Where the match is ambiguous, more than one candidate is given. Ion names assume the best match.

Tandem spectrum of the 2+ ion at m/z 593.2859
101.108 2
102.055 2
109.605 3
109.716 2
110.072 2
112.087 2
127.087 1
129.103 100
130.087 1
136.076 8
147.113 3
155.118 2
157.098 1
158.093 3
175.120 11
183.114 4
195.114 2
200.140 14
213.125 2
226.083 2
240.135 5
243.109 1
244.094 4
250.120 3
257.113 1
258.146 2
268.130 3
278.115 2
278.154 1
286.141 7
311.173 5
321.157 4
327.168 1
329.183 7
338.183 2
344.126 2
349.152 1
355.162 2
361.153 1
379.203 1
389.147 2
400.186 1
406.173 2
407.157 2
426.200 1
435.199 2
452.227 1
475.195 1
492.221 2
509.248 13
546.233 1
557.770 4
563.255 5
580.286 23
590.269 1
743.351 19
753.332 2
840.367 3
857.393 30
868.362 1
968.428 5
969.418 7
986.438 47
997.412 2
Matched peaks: y1+ +R (175.120) | y2+ +Y (338.183) | y3+ +N (452.227) | y4+ +G (509.248) | y5+ +A (580.286) | y6+ +Y (743.351) | y7+ +N (857.393) | y8+ +E (986.438) | y9++ +K (557.770) | b2+ +AK (200.140) | b3+ +E (329.183) | y1-NH3+ (158.093) | y2-NH3+ (321.157) | y3-NH3+ (435.199) | y4-NH3+ (492.221) | y5-NH3+ (563.255) | y7-NH3+ (840.367) | y8-H2O+ (968.428) | y8-NH3+ (969.418) | b2-NH3+ (183.114) | b3-H2O+ (311.173) | b4-NH3+ (426.200) | int. EN-H2O (226.083) | int. KE-H2O (240.135) | int. AGN (243.109) | int. EN (244.094) | int. NY-CO (250.120) | int. KE (258.146) | int. NY (278.115) | int. NYA (349.152) | int. ENY-H2O (389.147) | int. NYAG (406.173) | int. ENY (407.157) | K immonium (101.108) | E immonium (102.055) | R-NH3 immonium (112.087) | Y immonium (136.076)
Hits: {"AKENYAGNYR": "99%"}
Elemental formula: C51H76N16O17; Mass error: -0.2 ppm; Intensity explained: 62%; Backbone bonds with an ion: 9 of 9; Measured neutral mass: 1184.557 Da; Residues whose order the peaks leave open: none

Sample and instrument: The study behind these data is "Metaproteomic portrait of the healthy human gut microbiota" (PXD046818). Proteolysis: trypsin. Instrument: orbitrap; fragmentation: HCD.